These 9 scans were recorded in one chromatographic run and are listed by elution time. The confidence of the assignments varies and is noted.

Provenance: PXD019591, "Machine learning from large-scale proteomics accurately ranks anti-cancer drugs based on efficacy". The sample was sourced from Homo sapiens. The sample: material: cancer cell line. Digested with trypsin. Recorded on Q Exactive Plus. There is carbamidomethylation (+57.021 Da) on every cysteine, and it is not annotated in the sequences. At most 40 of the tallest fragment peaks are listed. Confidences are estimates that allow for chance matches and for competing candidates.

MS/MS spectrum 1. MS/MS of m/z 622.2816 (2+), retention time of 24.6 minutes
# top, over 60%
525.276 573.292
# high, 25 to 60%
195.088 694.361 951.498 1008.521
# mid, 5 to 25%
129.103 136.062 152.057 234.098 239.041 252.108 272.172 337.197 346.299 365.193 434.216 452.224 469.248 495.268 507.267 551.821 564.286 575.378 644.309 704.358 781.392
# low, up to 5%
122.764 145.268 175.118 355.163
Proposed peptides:
1) HGGLSPQPS[+79.9663]QR (0.99)
Peak assignments: y(1) at 175.118 | b(2) at 195.088 | b(3)-18 at 234.098 | b(3) at 252.108 | a(4) at 337.197 | b(4) at 365.193 | b(5)-18 at 434.216 | b(5) at 452.224 | y(4)-98 at 469.248 | prec-98(2+) at 573.292 | y(6)-98 at 694.361 | y(7)-98 at 781.392 | y(9)-98 at 951.498 | y(10)-98 at 1008.521

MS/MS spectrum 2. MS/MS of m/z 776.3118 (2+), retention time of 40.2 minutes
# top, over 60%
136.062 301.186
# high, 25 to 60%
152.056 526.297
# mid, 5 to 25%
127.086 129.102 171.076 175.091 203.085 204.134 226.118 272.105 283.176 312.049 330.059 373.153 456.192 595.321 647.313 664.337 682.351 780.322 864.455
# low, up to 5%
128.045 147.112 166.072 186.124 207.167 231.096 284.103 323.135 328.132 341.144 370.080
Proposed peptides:
1) AMS[+79.9663]TTSISS[+79.9663]PQPGK (0.75)
2) AMSTT[+79.9663]SISS[+79.9663]PQPGK (0.10)
3) AMST[+79.9663]TSISS[+79.9663]PQPGK (0.05)
Positional isomers that this scan does not fully resolve.
Peak assignments for the first candidate: y(1)-18 at 129.102 | y(1) at 147.112 | a(2) at 175.091 | y(2)-18 at 186.124 | b(2) at 203.085 | y(2) at 204.134 | internal PQ at 226.118 | b(3)-98 at 272.105 | y(3)-18 at 283.176 | y(3) at 301.186 | b(3) at 370.080 | b(4)-98 at 373.153 | y(5) at 526.297 | y(6)-98 at 595.321 | y(7)-98 at 682.351 | y(7) at 780.322

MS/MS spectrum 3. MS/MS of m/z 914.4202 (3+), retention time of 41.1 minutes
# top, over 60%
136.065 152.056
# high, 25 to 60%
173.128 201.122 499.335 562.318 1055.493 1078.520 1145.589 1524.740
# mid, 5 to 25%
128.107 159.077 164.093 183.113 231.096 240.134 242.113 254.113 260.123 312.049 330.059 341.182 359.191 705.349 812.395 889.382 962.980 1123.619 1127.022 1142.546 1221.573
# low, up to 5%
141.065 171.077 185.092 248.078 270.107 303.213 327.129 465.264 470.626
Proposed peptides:
1) VTGTEGSSSTLVDYTSTSSTGGS[+79.9663]PVRK (0.65)
2) VTGTEGSSSTLVDYTSTSS[+79.9663]TGGSPVRK (0.05)
3) VTGTEGSSSTLVDYTSTSST[+79.9663]GGSPVRK (0.05)
4) something unlisted (0.25)
Positional isomers that this scan does not fully resolve.
Peak assignments for the first candidate: internal TG-18 at 141.065 | internal TG at 159.077 | a(2) at 173.128 | b(2)-18 at 183.113 | b(2) at 201.122 | internal TE at 231.096 | b(3)-18 at 240.134 | internal TGT-18 at 242.113 | internal TGT at 260.123 | y(2) at 303.213 | b(4)-18 at 341.182 | b(4) at 359.191 | y(4) at 499.335 | y(6)-18 at 705.349 | y(16)-98(2+) at 812.395 | b(10)-18 at 889.382 | y(19)-98(2+) at 962.980 | y(10) at 1055.493 | y(22)-98(2+) at 1078.520 | y(12)-98 at 1145.589 | y(15)-98 at 1524.740

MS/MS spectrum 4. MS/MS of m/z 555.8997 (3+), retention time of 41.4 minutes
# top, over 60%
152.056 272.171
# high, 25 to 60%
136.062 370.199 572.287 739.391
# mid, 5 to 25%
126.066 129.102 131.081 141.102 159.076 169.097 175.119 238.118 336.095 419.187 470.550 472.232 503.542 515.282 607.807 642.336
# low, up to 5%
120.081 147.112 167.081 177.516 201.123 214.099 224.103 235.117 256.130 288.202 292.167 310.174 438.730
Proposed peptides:
1) SAPAS[+79.9663]PTHPGLMS[+79.9663]PR (0.90)
Peak assignments: a(2) at 131.081 | internal AP-28 at 141.102 | b(2) at 159.076 | internal AP at 169.097 | y(1) at 175.119 | internal HP at 235.117 | b(3)-18 at 238.118 | b(3) at 256.130 | y(2) at 272.171 | internal PAS[+79.9663] at 336.095 | y(7)-98(2+) at 370.199 | y(7)(2+) at 419.187 | y(8)-98(2+) at 438.730 | y(4)-98 at 472.232 | y(6)-98 at 642.336 | y(7)-98 at 739.391

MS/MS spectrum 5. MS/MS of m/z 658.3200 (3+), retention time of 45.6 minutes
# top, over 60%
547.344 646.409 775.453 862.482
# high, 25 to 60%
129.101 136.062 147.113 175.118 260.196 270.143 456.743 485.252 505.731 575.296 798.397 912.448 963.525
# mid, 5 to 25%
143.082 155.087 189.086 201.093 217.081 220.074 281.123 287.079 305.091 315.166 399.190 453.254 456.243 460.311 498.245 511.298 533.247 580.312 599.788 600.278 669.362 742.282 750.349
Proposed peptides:
1) S[+79.9663]SLKAEAENTSEVSTVLK (0.75)
2) SS[+79.9663]LKAEAENTSEVSTVLK (0.25)
Positional isomers that this scan does not fully resolve.
Peak assignments for the first candidate: y(1)-18 at 129.101 | y(1) at 147.113 | internal TS at 189.086 | internal SE at 217.081 | y(2) at 260.196 | b(3)-98 at 270.143 | y(4) at 460.311 | y(5) at 547.344 | y(6) at 646.409 | b(7)-98 at 669.362 | y(7) at 775.453 | b(8)-98 at 798.397 | y(8) at 862.482 | b(9)-98 at 912.448 | y(9) at 963.525

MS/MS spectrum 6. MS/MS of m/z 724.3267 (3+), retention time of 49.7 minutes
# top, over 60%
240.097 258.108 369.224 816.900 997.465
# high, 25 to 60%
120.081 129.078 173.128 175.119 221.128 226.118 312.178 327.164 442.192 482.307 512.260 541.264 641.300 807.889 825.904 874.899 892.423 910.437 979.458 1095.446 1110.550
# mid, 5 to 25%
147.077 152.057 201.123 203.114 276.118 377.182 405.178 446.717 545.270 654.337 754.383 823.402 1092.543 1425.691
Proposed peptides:
1) SSTFPQTDVLSSS[+79.9663]LEAEHR (0.90)
2) SSTFPQTDVLSS[+79.9663]SLEAEHR (0.10)
Positional isomers that this scan does not fully resolve.
Peak assignments for the first candidate: imm(F) at 120.081 | a(2) at 147.077 | internal LS-28 at 173.128 | y(1) at 175.119 | internal LS at 201.123 | internal PQ at 226.118 | b(3)-18 at 258.108 | b(3) at 276.118 | y(2) at 312.178 | internal PQT at 327.164 | b(4)-18 at 405.178 | internal PQTD at 442.192 | y(4) at 512.260 | internal PQTDV at 541.264 | y(5) at 641.300 | y(6) at 754.383 | y(7)-98 at 823.402 | y(15)-98(2+) at 825.904 | y(15)(2+) at 874.899 | y(8)-98 at 910.437 | y(9)-98 at 997.465 | y(9) at 1095.446 | y(10)-98 at 1110.550 | y(13)-98 at 1425.691

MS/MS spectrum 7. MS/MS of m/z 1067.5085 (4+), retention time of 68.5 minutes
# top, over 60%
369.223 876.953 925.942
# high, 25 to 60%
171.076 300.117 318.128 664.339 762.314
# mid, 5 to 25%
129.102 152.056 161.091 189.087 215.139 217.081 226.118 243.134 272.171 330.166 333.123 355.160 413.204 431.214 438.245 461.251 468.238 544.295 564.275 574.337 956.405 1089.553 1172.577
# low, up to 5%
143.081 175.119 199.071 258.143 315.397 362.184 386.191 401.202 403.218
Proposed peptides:
1) TSELLSGMGVSALEKEEPDSENIPQELLSNLGHPES[+79.9663]PPR (0.90)
Peak assignments: a(2) at 161.091 | b(2)-18 at 171.076 | y(1) at 175.119 | b(2) at 189.087 | internal SE-18 at 199.071 | internal EL-28 at 215.139 | internal SE at 217.081 | internal PQ at 226.118 | internal EL at 243.134 | internal EK at 258.143 | y(2) at 272.171 | b(3)-18 at 300.117 | b(3) at 318.128 | internal SEL at 330.166 | internal SGMG at 333.123 | internal PQE at 355.160 | y(3) at 369.223 | y(7)-98(2+) at 401.202 | a(4) at 403.218 | b(4)-18 at 413.204 | b(4) at 431.214 | y(4)-98 at 438.245 | b(5) at 544.295 | y(6)-98 at 664.339 | y(6) at 762.314 | y(16)-98(2+) at 876.953 | y(16)(2+) at 925.942 | y(8) at 956.405 | y(11)-98 at 1172.577

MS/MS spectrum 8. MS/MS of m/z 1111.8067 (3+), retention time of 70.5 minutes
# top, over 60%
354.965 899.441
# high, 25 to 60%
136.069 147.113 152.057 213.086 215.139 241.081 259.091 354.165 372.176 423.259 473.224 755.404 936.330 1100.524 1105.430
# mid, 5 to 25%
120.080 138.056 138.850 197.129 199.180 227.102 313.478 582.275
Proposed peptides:
1) EELLDGEDY[+79.9663]NFLQGASDQESNGSANFYIK (0.40)
2) EELLDGEDYNFLQGAS[+79.9663]DQESNGSANFYIK (0.10)
3) EELLDGEDYNFLQGASDQESNGS[+79.9663]ANFYIK (0.05)
4) something unlisted (0.45)
Positional isomers that this scan does not fully resolve.
Peak assignments for the first candidate: imm(F) at 120.080 | y(1) at 147.113 | b(2)-18 at 241.081 | b(2) at 259.091 | b(3)-18 at 354.165 | b(3) at 372.176 | y(3) at 423.259 | b(5)-18 at 582.275 | y(6) at 755.404 | y(10) at 1100.524

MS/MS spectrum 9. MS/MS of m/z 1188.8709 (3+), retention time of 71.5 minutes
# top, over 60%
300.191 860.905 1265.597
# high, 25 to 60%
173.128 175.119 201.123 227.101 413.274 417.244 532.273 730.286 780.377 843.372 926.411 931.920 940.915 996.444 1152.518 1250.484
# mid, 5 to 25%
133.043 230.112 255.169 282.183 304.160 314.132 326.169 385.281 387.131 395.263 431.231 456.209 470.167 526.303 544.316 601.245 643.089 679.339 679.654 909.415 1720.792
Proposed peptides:
1) SLVLMPESSAEEITVCPETQLSS[+79.9663]SETFDLER (0.55)
2) SLVLMPESSAEEITVCPETQLS[+79.9663]SSETFDLER (0.40)
Positional isomers that this scan does not fully resolve.
Peak assignments for the first candidate: imm(C(cam)) at 133.043 | a(2) at 173.128 | y(1) at 175.119 | b(2) at 201.123 | internal PE at 227.101 | internal TQ at 230.112 | b(3)-18 at 282.183 | b(3) at 300.191 | y(2) at 304.160 | internal PES at 314.132 | a(4) at 385.281 | internal CPE at 387.131 | b(4)-18 at 395.263 | b(4) at 413.274 | y(3) at 417.244 | internal PETQ at 456.209 | b(5)-18 at 526.303 | y(4) at 532.273 | b(5) at 544.316 | internal PESSAE at 601.245 | y(5) at 679.339 | y(6) at 780.377 | y(15)-98(2+) at 860.905 | y(7) at 909.415 | y(16)-98(2+) at 940.915 | y(10)-98 at 1152.518 | y(10) at 1250.484 | y(11)-98 at 1265.597 | y(15)-98 at 1720.792